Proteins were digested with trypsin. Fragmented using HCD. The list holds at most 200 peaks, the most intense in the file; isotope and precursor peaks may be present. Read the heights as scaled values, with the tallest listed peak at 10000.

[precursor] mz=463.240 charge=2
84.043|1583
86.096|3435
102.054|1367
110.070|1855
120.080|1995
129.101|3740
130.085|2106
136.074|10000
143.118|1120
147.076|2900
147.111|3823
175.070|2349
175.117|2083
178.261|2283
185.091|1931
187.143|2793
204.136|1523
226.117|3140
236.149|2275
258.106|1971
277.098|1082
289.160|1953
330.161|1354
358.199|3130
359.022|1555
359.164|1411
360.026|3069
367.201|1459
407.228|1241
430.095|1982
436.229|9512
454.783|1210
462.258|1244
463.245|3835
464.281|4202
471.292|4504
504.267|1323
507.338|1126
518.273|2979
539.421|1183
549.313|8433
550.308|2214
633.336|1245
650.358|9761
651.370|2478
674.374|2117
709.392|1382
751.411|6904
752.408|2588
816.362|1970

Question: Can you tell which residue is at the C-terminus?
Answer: Arginine (R)

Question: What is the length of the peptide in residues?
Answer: The peptide has 8 residues.

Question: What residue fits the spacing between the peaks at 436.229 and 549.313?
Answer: Taking the difference yields 113.084, in agreement with leucine or isoleucine (L/I), residue mass 113.084.

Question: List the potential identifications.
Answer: SSTTLFNR
Certainty: secure, 99%

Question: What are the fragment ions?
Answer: 175.117 (y1 +R) | 289.160 (y2 +N) | 436.229 (y3 +F) | 549.313 (y4 +L) | 650.358 (y5 +T) | 751.411 (y6 +T) | 175.070 (b2 +SS) | 633.336 (y5-NH3) | 367.201 (y6-H2O^2) | 258.106 (b3-H2O) | 147.076 (a2) | 86.096 (imm L/I) | 120.080 (imm F) | 752.408 (y6 M+1)

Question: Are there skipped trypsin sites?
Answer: There are none.